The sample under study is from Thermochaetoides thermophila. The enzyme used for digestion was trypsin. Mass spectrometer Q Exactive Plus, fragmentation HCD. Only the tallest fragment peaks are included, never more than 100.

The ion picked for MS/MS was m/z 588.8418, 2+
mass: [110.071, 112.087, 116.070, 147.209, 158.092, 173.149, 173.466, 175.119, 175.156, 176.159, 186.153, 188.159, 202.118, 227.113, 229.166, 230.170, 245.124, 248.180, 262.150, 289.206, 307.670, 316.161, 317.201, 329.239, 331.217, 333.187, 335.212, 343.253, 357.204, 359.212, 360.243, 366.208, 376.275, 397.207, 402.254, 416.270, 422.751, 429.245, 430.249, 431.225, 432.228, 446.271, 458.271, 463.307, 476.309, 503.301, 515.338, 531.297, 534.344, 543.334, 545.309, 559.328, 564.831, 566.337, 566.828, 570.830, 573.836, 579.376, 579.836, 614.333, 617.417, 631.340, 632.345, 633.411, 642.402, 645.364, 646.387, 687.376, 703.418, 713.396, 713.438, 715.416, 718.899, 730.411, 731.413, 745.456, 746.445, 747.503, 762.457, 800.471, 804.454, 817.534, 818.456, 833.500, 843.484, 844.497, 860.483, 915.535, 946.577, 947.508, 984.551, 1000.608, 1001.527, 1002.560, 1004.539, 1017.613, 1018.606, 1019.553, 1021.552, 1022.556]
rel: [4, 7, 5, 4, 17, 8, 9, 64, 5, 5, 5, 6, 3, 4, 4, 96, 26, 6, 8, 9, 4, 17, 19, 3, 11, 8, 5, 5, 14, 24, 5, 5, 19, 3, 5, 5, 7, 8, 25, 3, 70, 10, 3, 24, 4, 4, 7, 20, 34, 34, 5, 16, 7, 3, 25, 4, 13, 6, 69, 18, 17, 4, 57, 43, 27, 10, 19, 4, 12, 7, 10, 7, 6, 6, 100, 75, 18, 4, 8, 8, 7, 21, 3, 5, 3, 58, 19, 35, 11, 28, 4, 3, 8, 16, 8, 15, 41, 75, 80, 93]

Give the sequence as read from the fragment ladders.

Neutral mass 1175.669 Da (precursor m/z 588.8418, 2+).

y series (read from the C-terminus; start 19.018, water plus a proton):
y1 175.119: +156.101 = R
y2 262.150: +87.031 = S
y3 333.187: +71.037 = A
y4 446.271: +113.084 = L/I
y6 646.387: +200.116 = maybe L/I + S, or T + V; order not shown
y7 745.456: +99.069 = V
y8 860.483: +115.027 = D
Remaining mass between the last y ion and MH+: 316.19 = S with the terminal +229.16

In the b series, reading runs from the N-terminus and begins at a proton (1.007):
b1 317.201: +316.194 = S with the terminal +229.16
b2 432.228: +115.027 = D
b3 531.297: +99.069 = V
b4 632.345: +101.048 = T
b5 731.413: +99.068 = V
b6 844.497: +113.084 = L/I
b7 915.535: +71.038 = A
b8 1002.560: +87.025 = S
End of the b ladder to MH+ - H2O: 156.11 = R

The matched sequence, [+229.1629]-SDVTVLASR, has a theoretical mass of 1175.671 Da. These steps cannot tell L from I.

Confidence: 0.99
What each peak is: 731.41 b5, 230.17 intact tag, 745.46 y7, 432.23 b2, 579.84 parent-H2O++, 175.12 y1, 844.50 b6, 632.35 b4, 915.54 b7, 245.12 y2-NH3, 531.30 b3, 860.48 y8, 646.39 y6, 317.20 b1, 614.33 b4-H2O, 316.16 y3-NH3, 158.09 y1-NH3, 1002.56 b8, 703.42 a5, 446.27 y4, 289.21 a1, 429.25 y4-NH3, 262.15 y2, 333.19 y3, 112.09 Imm-R-NH3, 713.40 b5-H2O, 503.30 a3, 984.55 b8-H2O